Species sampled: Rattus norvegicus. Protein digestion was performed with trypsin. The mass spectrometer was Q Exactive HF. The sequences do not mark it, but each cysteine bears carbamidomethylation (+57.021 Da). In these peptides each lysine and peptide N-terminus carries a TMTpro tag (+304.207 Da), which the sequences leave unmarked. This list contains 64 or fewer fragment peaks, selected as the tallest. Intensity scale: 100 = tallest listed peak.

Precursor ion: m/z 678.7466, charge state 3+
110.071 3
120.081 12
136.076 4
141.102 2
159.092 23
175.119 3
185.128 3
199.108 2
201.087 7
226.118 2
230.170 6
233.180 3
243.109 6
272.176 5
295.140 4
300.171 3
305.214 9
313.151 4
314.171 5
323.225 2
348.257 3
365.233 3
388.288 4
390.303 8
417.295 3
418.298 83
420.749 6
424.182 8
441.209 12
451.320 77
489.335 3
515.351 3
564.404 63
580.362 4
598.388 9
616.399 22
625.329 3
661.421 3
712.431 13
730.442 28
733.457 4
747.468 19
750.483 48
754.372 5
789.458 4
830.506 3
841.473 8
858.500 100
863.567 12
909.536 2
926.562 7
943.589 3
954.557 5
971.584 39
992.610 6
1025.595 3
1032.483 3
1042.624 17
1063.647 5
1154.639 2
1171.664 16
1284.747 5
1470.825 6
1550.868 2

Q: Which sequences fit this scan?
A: IPTNQLAELWLK - high, 99%

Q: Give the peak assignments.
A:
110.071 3 none
120.081 12 none
136.076 4 none
141.102 2 none
159.092 23 imm W
175.119 3 none
185.128 3 LA internal
199.108 2 PT internal
201.087 7 AE internal
226.118 2 none
230.170 6 none
233.180 3 none
243.109 6 NQ internal
272.176 5 LW-CO internal
295.140 4 PTN-H2O internal
300.171 3 LW internal
305.214 9 whole tag
313.151 4 PTN internal
314.171 5 LAE internal
323.225 2 none
348.257 3 none
365.233 3 none
388.288 4 none
390.303 8 a1
417.295 3 none
418.298 83 b1
420.749 6 none
424.182 8 none
441.209 12 PTNQ internal
451.320 77 y1
489.335 3 none
515.351 3 b2
564.404 63 y2
580.362 4 y7-NH3 2+
598.388 9 b3-H2O
616.399 22 b3
625.329 3 PTNQLA internal
661.421 3 none
712.431 13 b4-H2O
730.442 28 b4
733.457 4 y3-NH3
747.468 19 none
750.483 48 y3
754.372 5 none
789.458 4 none
830.506 3 a5
841.473 8 b5-NH3
858.500 100 b5
863.567 12 y4
909.536 2 none
926.562 7 none
943.589 3 a6
954.557 5 b6-NH3
971.584 39 b6
992.610 6 y5
1025.595 3 b7-NH3
1032.483 3 none
1042.624 17 b7
1063.647 5 y6
1154.639 2 b8-NH3
1171.664 16 b8
1284.747 5 b9
1470.825 6 b10
1550.868 2 none